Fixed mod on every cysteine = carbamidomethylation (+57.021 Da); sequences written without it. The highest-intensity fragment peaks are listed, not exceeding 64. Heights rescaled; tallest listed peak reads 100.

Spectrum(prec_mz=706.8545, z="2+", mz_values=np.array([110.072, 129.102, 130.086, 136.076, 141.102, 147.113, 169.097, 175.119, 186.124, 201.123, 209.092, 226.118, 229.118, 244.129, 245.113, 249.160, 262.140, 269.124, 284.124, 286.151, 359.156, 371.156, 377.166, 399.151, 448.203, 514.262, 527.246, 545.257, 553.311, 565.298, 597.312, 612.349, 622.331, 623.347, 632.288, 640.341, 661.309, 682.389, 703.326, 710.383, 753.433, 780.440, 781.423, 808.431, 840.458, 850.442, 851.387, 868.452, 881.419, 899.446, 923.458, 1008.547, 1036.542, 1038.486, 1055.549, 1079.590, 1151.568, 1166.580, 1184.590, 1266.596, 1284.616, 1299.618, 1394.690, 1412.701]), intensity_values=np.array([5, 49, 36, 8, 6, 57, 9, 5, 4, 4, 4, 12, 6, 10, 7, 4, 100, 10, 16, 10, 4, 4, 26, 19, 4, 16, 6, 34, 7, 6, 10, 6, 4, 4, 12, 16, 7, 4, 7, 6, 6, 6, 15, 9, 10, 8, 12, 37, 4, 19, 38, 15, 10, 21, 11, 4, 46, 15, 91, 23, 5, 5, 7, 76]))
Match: LDERPVASPADDK (high)
PTMs: none
Molecular formula: C59H97N17O23
Precursor error: +0.1 ppm
Neutral mass: 1411.694 Da
Fragment ions:
ion	m/z
y1-H2O	129.102
y1-NH3	130.086
int PA-CO	141.102
y1	147.113
int PA	169.097
a2	201.123
b2	229.118
y2-H2O	244.129
y2-NH3	245.113
y2	262.140
int PAD	284.124
int ER	286.151
y3-H2O	359.156
int SPAD	371.156
y3	377.166
int PADD	399.151
y4	448.203
b4	514.262
y5-H2O	527.246
y5	545.257
y6	632.288
a6	682.389
y7	703.326
b6	710.383
b7	781.423
a8	840.458
b8-H2O	850.442
b8	868.452
y9	899.446
a10	1008.547
b10	1036.542
y10	1055.549
b11	1151.568
y11-H2O	1166.580
y11	1184.590
b12	1266.596
y12	1299.618
precursor	1412.701

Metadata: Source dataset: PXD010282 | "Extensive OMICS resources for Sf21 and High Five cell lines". The study covers Spodoptera frugiperda and Trichoplusia ni. The digest was prepared with trypsin. Where isotope peaks gave a fragment's charge, it was converted to its singly charged m/z.